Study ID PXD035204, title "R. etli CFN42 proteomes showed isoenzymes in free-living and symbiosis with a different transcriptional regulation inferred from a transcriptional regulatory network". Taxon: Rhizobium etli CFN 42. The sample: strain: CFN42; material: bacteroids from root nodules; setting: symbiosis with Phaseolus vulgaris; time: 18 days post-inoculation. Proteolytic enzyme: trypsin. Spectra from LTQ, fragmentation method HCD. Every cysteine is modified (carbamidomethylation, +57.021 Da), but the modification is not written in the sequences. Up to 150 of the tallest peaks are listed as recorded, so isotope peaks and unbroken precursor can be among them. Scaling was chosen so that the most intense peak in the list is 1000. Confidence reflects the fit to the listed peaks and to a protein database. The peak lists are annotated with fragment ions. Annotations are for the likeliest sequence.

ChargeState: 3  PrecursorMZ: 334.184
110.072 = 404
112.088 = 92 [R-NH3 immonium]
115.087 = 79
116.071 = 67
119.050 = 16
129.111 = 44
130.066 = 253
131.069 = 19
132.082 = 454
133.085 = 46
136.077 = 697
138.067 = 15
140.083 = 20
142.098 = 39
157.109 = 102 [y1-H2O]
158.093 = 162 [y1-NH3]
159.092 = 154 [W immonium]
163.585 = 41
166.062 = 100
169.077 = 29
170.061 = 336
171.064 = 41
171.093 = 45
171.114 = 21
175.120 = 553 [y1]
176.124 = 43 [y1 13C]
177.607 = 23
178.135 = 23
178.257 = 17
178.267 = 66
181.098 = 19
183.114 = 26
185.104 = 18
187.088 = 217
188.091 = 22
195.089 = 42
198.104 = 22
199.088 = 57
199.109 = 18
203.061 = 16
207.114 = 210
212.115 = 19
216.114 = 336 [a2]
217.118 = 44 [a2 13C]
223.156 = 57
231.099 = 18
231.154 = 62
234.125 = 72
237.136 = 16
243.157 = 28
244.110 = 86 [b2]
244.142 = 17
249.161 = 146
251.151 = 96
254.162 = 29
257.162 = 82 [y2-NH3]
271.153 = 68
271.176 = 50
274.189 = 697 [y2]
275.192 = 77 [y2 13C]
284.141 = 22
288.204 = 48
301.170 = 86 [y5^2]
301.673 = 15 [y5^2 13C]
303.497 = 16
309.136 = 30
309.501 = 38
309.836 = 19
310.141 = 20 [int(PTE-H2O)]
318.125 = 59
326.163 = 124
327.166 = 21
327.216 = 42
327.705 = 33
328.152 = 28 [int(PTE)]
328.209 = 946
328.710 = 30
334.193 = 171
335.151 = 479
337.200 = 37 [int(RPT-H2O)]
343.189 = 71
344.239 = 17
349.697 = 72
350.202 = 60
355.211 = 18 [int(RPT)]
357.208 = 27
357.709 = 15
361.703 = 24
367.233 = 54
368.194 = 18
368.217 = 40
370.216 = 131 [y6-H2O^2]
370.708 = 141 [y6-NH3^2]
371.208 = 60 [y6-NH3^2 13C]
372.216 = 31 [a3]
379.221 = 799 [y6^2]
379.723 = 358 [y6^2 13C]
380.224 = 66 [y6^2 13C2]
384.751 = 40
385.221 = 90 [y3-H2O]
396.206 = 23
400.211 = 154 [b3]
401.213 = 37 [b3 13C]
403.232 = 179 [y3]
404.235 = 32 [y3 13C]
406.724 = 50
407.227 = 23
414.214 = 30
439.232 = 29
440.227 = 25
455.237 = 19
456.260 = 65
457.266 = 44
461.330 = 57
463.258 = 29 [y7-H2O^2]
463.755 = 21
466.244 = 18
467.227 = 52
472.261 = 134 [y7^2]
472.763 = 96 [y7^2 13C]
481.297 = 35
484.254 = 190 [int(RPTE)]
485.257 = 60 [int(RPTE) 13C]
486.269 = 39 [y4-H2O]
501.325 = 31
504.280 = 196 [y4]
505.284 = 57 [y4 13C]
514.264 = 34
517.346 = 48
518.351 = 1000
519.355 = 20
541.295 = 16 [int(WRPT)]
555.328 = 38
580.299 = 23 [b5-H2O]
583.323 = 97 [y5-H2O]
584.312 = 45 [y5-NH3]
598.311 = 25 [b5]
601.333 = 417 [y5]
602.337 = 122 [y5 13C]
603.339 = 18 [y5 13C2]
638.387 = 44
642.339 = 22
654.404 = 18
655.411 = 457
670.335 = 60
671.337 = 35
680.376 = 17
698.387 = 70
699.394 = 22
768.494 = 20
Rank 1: GWRPTEVR [confident]
Modifications: none
Matched intensity: 41%
Bonds covered: 7 of 7
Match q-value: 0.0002
Protein's organism: Rhizobium etli
Residues the ladder does not order: none